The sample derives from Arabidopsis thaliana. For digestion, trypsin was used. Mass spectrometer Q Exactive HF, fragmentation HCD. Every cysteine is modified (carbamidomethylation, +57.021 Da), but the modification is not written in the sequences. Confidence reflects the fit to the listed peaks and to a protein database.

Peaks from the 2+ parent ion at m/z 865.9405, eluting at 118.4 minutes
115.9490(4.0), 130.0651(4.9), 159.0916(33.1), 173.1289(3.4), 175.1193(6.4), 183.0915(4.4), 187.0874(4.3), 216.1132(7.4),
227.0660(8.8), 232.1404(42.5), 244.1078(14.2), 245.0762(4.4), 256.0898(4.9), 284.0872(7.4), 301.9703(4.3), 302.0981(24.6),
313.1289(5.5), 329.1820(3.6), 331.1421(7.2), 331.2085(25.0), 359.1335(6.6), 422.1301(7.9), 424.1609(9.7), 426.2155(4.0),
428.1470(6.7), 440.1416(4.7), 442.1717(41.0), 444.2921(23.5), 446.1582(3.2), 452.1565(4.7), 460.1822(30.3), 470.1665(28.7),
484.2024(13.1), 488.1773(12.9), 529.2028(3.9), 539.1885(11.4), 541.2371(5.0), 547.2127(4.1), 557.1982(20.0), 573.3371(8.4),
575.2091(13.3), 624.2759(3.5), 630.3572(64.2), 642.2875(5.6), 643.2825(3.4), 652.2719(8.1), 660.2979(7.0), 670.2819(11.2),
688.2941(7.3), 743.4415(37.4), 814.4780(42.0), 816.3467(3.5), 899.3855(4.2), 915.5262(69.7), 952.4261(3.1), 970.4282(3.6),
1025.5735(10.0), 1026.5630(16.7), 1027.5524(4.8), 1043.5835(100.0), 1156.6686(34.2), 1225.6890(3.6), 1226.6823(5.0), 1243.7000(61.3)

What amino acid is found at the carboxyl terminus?
Arginine, symbol R.

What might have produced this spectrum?
EDGWSIQTALGEIVGR
Certainty: 99%

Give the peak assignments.
imm(W): 159.0916
y(1): 175.1193
internal GW-CO: 216.1132
b(2)-H2O: 227.0660
y(2): 232.1404
internal GW: 244.1078
b(2): 245.0762
b(3)-H2O: 284.0872
b(3): 302.0981
internal GWS-H2O: 313.1289
internal SIQ: 329.1820
internal GWS: 331.1421
y(3): 331.2085
internal DGW: 359.1335
y(4): 444.2921
a(4): 460.1822
b(4)-H2O: 470.1665
b(4): 488.1773
a(5): 547.2127
b(5)-H2O: 557.1982
y(5): 573.3371
b(5): 575.2091
y(6): 630.3572
a(6): 660.2979
b(6)-H2O: 670.2819
b(6): 688.2941
y(7): 743.4415
y(8): 814.4780
b(7): 816.3467
b(8)-H2O: 899.3855
y(9): 915.5262
b(9)-H2O: 970.4282
y(10)-H2O: 1025.5735
y(10)-NH3: 1026.5630
y(10): 1043.5835
y(11): 1156.6686
y(12)-H2O: 1225.6890
y(12)-NH3: 1226.6823
y(12): 1243.7000

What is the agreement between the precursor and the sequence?
The expected m/z is 865.9390, making the error +1.7 ppm.